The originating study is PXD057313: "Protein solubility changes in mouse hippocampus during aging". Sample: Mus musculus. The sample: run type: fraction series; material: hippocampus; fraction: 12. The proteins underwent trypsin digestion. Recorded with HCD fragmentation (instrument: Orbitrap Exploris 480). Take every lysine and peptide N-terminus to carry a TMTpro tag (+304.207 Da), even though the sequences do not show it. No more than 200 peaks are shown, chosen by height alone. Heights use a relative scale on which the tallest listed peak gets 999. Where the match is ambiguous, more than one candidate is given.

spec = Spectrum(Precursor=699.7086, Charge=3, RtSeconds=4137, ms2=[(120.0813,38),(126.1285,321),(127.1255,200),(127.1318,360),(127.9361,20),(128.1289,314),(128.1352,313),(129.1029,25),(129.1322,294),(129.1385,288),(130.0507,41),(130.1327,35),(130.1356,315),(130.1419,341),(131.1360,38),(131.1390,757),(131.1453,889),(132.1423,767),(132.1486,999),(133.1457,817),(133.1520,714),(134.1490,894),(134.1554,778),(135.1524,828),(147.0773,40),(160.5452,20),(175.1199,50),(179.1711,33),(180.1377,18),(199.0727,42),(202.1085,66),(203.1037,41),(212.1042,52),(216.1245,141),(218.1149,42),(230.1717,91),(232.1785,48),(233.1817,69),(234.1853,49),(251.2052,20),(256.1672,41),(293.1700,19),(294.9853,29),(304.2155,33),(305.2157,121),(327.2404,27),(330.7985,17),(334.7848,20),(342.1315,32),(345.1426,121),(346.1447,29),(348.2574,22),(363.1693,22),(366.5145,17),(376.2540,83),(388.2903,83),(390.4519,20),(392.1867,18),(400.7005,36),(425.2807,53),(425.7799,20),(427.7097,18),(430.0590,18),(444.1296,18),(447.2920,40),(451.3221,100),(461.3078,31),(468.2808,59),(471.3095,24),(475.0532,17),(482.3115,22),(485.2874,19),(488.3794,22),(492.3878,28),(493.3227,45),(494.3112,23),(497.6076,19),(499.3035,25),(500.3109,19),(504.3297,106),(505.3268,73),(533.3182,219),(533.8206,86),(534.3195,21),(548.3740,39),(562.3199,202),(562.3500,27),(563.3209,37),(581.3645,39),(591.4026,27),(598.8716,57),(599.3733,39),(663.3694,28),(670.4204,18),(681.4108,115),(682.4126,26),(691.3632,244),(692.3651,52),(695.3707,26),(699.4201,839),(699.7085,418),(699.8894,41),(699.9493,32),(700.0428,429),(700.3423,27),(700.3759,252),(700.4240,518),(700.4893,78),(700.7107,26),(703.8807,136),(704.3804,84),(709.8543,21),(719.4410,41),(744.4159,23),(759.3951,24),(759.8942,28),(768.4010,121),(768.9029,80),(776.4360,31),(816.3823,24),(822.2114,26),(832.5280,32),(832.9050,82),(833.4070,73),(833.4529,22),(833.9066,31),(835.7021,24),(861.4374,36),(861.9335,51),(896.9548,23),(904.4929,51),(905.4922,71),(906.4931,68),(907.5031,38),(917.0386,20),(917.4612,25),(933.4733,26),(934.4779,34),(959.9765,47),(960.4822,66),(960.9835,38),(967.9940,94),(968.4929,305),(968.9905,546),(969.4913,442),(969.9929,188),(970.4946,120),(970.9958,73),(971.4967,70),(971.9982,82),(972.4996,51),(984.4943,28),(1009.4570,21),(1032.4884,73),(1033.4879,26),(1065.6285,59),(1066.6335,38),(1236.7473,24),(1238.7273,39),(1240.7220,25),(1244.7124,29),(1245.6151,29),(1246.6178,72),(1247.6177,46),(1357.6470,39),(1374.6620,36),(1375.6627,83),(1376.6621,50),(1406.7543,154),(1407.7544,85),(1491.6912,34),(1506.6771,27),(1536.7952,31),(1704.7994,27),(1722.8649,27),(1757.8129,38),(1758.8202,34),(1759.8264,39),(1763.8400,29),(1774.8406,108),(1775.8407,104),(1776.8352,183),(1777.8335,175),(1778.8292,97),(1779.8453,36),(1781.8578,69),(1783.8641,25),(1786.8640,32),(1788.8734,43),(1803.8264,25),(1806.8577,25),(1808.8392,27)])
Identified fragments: 451.3221 -> y1 +K, 304.2155 -> y2(2+) +R, 425.2807 -> y4(2+) +LE, 1065.6285 -> y6 +SE, 533.3182 -> y6(2+), 1406.7543 -> y9 +PED, 703.8807 -> y9(2+), 768.4010 -> y10(2+) +E, 861.4374 -> y12(2+) +AD, 376.2540 -> b1 +A, 447.2920 -> b2 +A, 562.3199 -> b3 +D, 691.3632 -> b4 +E, 917.4612 -> b6 +PE, 1032.4884 -> b7 +D, 719.4410 -> y3-NH3, 832.5280 -> y4-NH3, 695.3707 -> y9-NH3(2+), 759.3951 -> y10-H2O(2+), 759.8942 -> y10-NH3(2+), 348.2574 -> a1, 663.3694 -> a4, 699.7085 -> precursor(3+), 342.1315 -> int(DEP), 305.2157 -> whole tag, 126.1285 -> reporter ion, 127.1255 -> reporter ion, 127.1318 -> reporter ion, 128.1289 -> reporter ion, 128.1352 -> reporter ion, 129.1322 -> reporter ion, 129.1385 -> reporter ion, 130.1327 -> reporter ion, 130.1356 -> reporter ion, 130.1419 -> reporter ion, 131.1360 -> reporter ion, 131.1390 -> reporter ion, 131.1453 -> reporter ion, 132.1423 -> reporter ion, 132.1486 -> reporter ion, 133.1457 -> reporter ion, 133.1520 -> reporter ion, 134.1490 -> reporter ion, 134.1554 -> reporter ion, 135.1524 -> reporter ion, 425.7799 -> y4(2+)+i, 533.8206 -> y6(2+)+i, 534.3195 -> y6(2+)+2i, 563.3209 -> b3+i, 692.3651 -> b4+i, 700.0428 -> precursor(3+)+i, 700.3759 -> precursor(3+)+2i, 700.7107 -> precursor(3+)+3i, 704.3804 -> y9(2+)+i, 768.9029 -> y10(2+)+i, 861.9335 -> y12(2+)+i, 1033.4879 -> b7+i, 1066.6335 -> y6+i, 1407.7544 -> y9+i
Sequences that fit:
1) AADEPEDSELERK [near certain, 99%]
Molecular formula: C76[13C]14H147N19[15N]4O33
Precursor error: +7.5 ppm
Intensity explained: 62%
Species: Mus musculus